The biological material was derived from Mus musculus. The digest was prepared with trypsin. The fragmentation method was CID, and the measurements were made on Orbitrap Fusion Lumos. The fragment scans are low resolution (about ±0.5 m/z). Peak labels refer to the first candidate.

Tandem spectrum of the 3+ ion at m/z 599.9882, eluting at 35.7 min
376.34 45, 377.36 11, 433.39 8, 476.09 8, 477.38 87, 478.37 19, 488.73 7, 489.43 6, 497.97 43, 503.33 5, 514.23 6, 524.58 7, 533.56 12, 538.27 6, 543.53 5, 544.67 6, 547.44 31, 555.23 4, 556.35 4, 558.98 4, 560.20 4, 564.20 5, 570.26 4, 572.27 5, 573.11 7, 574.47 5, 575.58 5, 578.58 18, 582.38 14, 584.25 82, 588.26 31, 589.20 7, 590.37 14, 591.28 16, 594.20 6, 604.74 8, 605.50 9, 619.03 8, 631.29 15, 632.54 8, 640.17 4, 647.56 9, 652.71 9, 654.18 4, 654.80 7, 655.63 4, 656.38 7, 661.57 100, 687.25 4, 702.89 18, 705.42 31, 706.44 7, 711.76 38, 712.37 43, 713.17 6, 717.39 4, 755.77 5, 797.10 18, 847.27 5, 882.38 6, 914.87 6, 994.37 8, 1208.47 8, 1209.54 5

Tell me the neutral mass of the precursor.
Using (m/z − 1.00728) × 3, the mass is 1796.943 Da.

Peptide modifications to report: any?
Yes; a TMT 6/10/11-plex tag on the N-terminus, carbamidomethylation on C1, oxidation on M6 and a TMT 6/10/11-plex tag on K11.

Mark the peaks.
376.34  y1
477.38  y2
590.37  y3
705.42  y4
533.56  y7^2
584.25  y8^2
503.33  b2
631.29  b3
994.37  b6
497.97  b6^2
547.44  b7^2
1208.47  b8
604.74  b8^2
661.57  b9^2
711.76  b10^2
488.73  b6-18^2
538.27  b7-18^2
702.89  b10-18^2
377.36  y1 iso1
478.37  y2 iso1
706.44  y4 iso1
1209.54  b8 iso1

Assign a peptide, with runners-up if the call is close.
[TMT6plex]-C[Carbamidomethyl]LQTDM[Oxidation]VDITK[TMT6plex] [0.99]

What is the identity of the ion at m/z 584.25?
That's y8^2 at m/z 584.25, in other words the last 8 residues (TDMVDITK), charge 2+.

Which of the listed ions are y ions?
y1, y2, y3, y4, y7 and y8.

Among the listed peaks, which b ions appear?
b2, b3, b6, b7, b8, b9 and b10.